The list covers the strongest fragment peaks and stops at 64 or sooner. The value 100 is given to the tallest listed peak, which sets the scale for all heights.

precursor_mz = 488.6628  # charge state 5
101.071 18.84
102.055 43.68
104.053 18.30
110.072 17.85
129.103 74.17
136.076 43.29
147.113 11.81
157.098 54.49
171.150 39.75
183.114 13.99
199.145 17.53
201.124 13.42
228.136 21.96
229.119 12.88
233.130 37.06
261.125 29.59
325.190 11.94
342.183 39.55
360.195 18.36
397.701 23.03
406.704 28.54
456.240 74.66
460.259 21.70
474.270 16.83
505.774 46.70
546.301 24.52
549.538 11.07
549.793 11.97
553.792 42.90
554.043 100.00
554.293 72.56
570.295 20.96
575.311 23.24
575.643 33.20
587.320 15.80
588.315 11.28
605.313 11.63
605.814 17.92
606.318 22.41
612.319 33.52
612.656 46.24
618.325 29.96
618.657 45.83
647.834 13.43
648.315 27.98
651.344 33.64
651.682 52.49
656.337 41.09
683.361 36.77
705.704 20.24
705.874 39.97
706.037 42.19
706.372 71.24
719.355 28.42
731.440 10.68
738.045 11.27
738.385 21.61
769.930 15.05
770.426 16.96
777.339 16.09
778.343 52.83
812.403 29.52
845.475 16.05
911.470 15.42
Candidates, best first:
- VGAPYVENAKVTAEVVEHGRGEK	very strong
Elemental formula: C106H171N31O35
Precursor mass error: +9.1 ppm
Explained intensity: 70%
Backbone bonds with an ion: 17 of 22
Protein match: Large ribosomal subunit protein bL21 (rplU, Q72DK2)
Protein's organism: Nitratidesulfovibrio vulgaris
Measured neutral mass: 2438.278 Da
Peak identities:
imm. E 102.055
imm. H 110.072
a2 129.103
imm. Y 136.076
y1 147.113
b2 157.098
VV-CO internal 171.150
VT-H2O internal 183.114
VV internal 199.145
VT internal 201.124
b3 228.136
VE internal 229.119
PY-CO internal 233.130
PY internal 261.125
b4 325.190
y6 2+ 342.183
PYV internal 360.195
y7-H2O 2+ 397.701
y7 2+ 406.704
y8 2+ 456.240
y9 2+ 505.774
y5 546.301
y10 2+ 570.295
y16 3+ 575.311
y16 3+ isotope 575.643
b6 587.320
y11 2+ 605.814
y11 2+ isotope 606.318
y17 3+ 618.325
y17 3+ isotope 618.657
y18 3+ 651.344
y18 3+ isotope 651.682
y12 2+ 656.337
y6 683.361
y19 3+ 705.704
y13 2+ 705.874
y19 3+ isotope 706.037
b14-H2O 2+ 706.372
y20 3+ 738.045
y20 3+ isotope 738.385
y14 2+ 769.930
y14 2+ isotope 770.426
y7 812.403
y8 911.470

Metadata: Species listed for the study: Nitratidesulfovibrio vulgaris str. Hildenborough and Methanococcus maripaludis S2. Experimental condition: material: whole cells; medium: CCMA medium, anaerobic, 37 °C; time: stationary phase. Proteins were subjected to digestion with trypsin. The mass spectrometer used was Orbitrap Exploris 480, with HCD as the fragmentation method.